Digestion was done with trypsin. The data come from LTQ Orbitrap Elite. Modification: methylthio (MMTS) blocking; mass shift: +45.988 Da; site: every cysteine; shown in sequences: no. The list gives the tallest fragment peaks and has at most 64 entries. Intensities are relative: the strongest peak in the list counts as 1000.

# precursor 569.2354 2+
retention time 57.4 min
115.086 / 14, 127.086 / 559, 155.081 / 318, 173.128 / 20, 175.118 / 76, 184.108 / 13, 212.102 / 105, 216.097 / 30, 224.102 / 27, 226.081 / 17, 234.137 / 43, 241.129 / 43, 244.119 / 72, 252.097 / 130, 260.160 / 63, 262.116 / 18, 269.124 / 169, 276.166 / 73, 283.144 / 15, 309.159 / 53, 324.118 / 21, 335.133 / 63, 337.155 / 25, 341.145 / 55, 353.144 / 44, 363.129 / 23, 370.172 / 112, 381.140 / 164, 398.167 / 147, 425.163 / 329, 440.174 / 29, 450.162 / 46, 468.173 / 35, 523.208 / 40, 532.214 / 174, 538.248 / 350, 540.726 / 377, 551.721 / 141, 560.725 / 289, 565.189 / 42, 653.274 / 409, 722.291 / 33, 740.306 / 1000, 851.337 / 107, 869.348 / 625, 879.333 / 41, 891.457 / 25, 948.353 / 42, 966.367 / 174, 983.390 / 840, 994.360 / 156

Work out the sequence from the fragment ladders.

The precursor is at m/z 569.2354, its charge is 2+, and its neutral mass is 1136.456 Da.

y-ion ladder, read starting at the C-terminus, from H2O plus a proton (19.018):
y1 175.118: +156.100 = R
y2 276.166: +101.048 = T
y3 425.163: +148.997 = C(+45.99)
y4 538.248: +113.085 = L/I
y5 653.274: +115.026 = D
y6 740.306: +87.032 = S
y7 869.348: +129.042 = E
y8 983.390: +114.042 = N
From the final y ion to the full peptide (MH+): 154.07 = maybe G + P; order not shown

b series, read from the N-terminus, starting from a proton (1.007):
b2 155.081: +154.074 = maybe G + P; order not shown
b3 269.124: +114.043 = N
b4 398.167: +129.043 = E

So far the sequence reads [154.074]NESDLCTR, with masses in place of the unread parts. I and L are not distinguished.

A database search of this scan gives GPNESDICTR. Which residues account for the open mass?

GP accounts for the 154.074 gap (calc. 154.074).
Total: 1136.459 Da calculated, 1136.456 Da from the precursor.

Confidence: 0.99
Matched peaks:
175.12 y1 +R
276.17 y2 +T
425.16 y3 +C
538.25 y4 +I
653.27 y5 +D
740.31 y6 +S
869.35 y7 +E
983.39 y8 +N
540.73 y9++ +P
155.08 b2 +GP
269.12 b3 +N
398.17 b4 +E
722.29 y6-H2O
851.34 y7-H2O
966.37 y8-NH3
532.21 y9-NH3++
252.10 b3-NH3
381.14 b4-NH3
468.17 b5-NH3
127.09 a2
241.13 a3
370.17 a4
560.73 parent-NH3++
184.11 int PN-CO
212.10 int PN
341.15 int PNE